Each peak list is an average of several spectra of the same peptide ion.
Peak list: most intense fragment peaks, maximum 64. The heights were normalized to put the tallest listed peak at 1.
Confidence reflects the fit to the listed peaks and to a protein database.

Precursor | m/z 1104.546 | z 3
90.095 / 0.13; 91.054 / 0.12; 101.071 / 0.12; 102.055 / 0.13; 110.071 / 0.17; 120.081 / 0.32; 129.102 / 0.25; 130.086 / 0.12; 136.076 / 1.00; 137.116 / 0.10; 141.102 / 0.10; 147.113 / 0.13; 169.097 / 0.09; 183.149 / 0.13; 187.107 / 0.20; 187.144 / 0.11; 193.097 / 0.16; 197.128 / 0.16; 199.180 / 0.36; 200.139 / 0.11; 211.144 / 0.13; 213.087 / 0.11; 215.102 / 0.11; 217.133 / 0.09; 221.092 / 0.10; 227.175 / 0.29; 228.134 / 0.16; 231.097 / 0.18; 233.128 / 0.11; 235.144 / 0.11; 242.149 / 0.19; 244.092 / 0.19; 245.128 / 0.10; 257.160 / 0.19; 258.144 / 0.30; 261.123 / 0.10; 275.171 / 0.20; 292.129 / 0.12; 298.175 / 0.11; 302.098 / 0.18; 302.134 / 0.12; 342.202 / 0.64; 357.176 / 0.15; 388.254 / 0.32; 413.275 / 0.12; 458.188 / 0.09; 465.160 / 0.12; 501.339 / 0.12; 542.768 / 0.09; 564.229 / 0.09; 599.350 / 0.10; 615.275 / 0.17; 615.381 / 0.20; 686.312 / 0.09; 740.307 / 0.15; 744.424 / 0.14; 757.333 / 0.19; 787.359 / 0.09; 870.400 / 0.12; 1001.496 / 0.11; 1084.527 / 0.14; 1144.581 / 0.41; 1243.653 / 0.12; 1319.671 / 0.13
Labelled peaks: {"y1 +K": 147.113, "y2 +Q": 275.171, "y3 +I": 388.254, "y4 +I": 501.339, "y5 +N": 615.381, "y6 +E": 744.424, "y10": 1144.581, "y11 +V": 1243.653, "b2 +LL": 227.175, "b3 +D": 342.202, "y1-H2O": 129.102, "y1-NH3": 130.086, "y2-H2O": 257.160, "y2-NH3": 258.144, "a2": 199.180, "internal DV-CO": 187.107, "internal GY-CO": 193.097, "internal VP": 197.128, "internal NI-CO": 200.139, "internal TE-H2O": 213.087, "internal DV": 215.102, "internal PF-CO": 217.133, "internal GY": 221.092, "internal NI": 228.134, "internal TE": 231.097, "internal IQ": 242.149, "internal EN": 244.092, "internal PF": 245.128, "internal AGY": 292.129, "internal GED": 302.098, "internal TEA": 302.134, "internal ENI": 357.176, "internal DVEN": 458.188, "Imm-Q": 101.071, "Imm-E": 102.055, "Imm-F": 120.081, "Imm-Y": 136.076}
Top hit: LLDVPFT[Acetyl]M[Oxidation]ADATTLTEAGYVGEDVENIIQK, 90%
Monoisotopic mass: 3310.6167 Da
Explained intensity: 71%
From protein: ATP-dependent Clp protease ATP-binding subunit ClpX (clpX, P0A6H1)
Protein's organism: Escherichia coli

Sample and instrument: The analysed material came from Escherichia coli. Fragmentation method: HCD.